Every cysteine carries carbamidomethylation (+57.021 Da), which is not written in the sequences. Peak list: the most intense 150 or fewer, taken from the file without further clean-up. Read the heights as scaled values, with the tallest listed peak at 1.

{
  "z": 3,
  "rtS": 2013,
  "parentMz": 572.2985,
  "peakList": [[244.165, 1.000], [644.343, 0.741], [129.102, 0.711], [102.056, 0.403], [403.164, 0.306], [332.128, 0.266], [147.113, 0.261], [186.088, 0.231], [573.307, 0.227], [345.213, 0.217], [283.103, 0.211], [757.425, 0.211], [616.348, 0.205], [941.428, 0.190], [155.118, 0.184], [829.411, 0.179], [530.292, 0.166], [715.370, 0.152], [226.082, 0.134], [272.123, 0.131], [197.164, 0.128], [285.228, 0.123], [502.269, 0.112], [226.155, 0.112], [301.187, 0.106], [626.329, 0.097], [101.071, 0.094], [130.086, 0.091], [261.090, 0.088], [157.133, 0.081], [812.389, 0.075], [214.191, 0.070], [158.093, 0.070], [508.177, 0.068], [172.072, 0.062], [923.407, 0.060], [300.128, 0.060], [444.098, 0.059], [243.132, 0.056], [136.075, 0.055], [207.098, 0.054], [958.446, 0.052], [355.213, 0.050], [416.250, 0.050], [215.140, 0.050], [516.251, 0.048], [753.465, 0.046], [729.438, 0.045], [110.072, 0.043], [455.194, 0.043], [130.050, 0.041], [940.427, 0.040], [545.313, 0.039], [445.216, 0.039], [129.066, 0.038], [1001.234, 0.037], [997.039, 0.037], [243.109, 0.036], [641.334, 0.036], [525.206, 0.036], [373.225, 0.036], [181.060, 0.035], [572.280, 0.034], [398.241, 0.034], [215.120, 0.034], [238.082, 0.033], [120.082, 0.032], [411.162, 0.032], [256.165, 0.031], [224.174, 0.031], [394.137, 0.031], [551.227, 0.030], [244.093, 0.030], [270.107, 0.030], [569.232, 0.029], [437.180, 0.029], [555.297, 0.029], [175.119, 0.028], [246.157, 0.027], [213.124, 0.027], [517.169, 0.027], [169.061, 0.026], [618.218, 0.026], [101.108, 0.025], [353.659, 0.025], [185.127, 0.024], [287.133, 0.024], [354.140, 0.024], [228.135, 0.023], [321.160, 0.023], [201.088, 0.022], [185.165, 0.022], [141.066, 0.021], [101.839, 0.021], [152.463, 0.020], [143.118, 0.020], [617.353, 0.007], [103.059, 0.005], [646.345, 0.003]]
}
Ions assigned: 147.113 -> y1; 244.165 -> y2; 345.213 -> y3; 416.250 -> y4; 530.292 -> y5; 715.370 -> y7; 829.411 -> y8; 958.446 -> y9; 373.225 -> b3; 502.269 -> b4; 644.343 -> b6; 757.425 -> b7; 129.102 -> y1-H2O; 130.086 -> y1-NH3; 226.155 -> y2-H2O; 398.241 -> y4-H2O; 812.389 -> y8-NH3; 941.428 -> y9-NH3; 224.174 -> b2-H2O; 355.213 -> b3-H2O; 555.297 -> b5-H2O; 626.329 -> b6-H2O; 101.108 -> a1; 214.191 -> a2; 616.348 -> a6; 157.133 -> int. AI-CO; 158.093 -> int. GQ-CO; 172.072 -> int. NG; 185.127 -> int. AI; 186.088 -> int. GQ; 201.088 -> int. EA; 215.140 -> int. IE-CO; 226.082 -> int. EN-H2O; 243.109 -> int. QN; 243.132 -> int. IE; 244.093 -> int. EN; 256.165 -> int. AAI; 261.090 -> int. ME; 272.123 -> int. EAA; 287.133 -> int. NAT; 300.128 -> int. NGQ; 332.128 -> int. MEA; 403.164 -> int. MEAA; 101.071 -> imm Q; 102.056 -> imm E; 103.059 -> imm E 13C; 617.353 -> a6 13C
Candidate: KIMEAAIENGQNATPK (prob. 0.99)
Modifications: none
Monoisotopic mass: 1713.8720 Da
Share of listed intensity explained: 74%
Cleavages seen: 11 of 15
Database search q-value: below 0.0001
Source protein: Outer membrane protein beta-barrel domain-containing protein (FUT82_05695, A0AAE6M798)
Residues: 248-263
Precursor neutral mass: 1713.874 Da

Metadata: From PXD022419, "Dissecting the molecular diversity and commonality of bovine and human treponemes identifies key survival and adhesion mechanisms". Sample conditions: material: cell pellet. Peptides were produced with trypsin as the protease. Mass spectrometer: Q Exactive.